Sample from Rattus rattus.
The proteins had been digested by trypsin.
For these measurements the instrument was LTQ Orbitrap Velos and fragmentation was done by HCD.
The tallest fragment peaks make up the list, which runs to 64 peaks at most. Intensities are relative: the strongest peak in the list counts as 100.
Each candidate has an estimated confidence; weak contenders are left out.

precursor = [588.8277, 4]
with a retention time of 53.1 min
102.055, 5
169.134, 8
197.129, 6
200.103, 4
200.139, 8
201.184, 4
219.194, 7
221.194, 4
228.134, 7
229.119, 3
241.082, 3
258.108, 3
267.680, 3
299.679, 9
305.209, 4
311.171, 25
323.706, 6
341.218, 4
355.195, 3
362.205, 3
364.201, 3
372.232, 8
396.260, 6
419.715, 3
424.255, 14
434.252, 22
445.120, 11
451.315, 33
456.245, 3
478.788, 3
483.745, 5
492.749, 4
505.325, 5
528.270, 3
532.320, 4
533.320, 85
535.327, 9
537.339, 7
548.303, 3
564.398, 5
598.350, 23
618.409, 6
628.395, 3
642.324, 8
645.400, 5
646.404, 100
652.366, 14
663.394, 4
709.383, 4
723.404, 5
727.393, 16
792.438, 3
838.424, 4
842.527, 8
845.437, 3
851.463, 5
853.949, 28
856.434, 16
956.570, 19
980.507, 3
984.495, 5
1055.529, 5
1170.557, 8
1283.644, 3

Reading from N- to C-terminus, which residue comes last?
K = lysine.

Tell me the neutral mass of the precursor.
2351.282 Da, found by subtracting 1.00728 from the m/z and multiplying the difference by 4.

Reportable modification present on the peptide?
Yes, the peptide carries an iTRAQ 8-plex tag on the N-terminus, oxidation on M14 and an iTRAQ 8-plex tag on K15.

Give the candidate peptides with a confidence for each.
[iTRAQ8plex]-EVIPVNILDAQEEM[Oxidation]K[iTRAQ8plex], probability 99%

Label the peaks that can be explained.
102.055 (imm E), 169.134 (int PV-CO), 197.129 (int PV), 200.103 (int AQ), 200.139 (int NI-CO), 228.134 (int NI), 229.119 (int LD), 258.108 (int QE), 267.680 (y2-CH4SO^2), 299.679 (y2^2), 305.209 (whole tag), 311.171 (int PVN), 341.218 (int NIL), 355.195 (y3-H2O^2), 364.201 (y3^2), 419.715 (y4-H2O^2), 424.255 (int IPVN), 434.252 (b1), 451.315 (y1), 456.245 (int NILD), 483.745 (y5-H2O^2), 492.749 (y5^2), 505.325 (a2), 528.270 (y6^2), 533.320 (b2), 537.339 (int PVNIL), 598.350 (y2), 618.409 (a3), 628.395 (b3-H2O), 642.324 (y8^2), 646.404 (b3), 652.366 (int PVNILD), 663.394 (y3-CH4SO), 709.383 (y3-H2O), 727.393 (y3), 792.438 (y4-CH4SO), 838.424 (y4-H2O), 842.527 (b5), 845.437 (y12-NH3^2), 853.949 (y12^2), 856.434 (y4), 956.570 (b6), 984.495 (y5), 1055.529 (y6), 1170.557 (y7), 1283.644 (y8)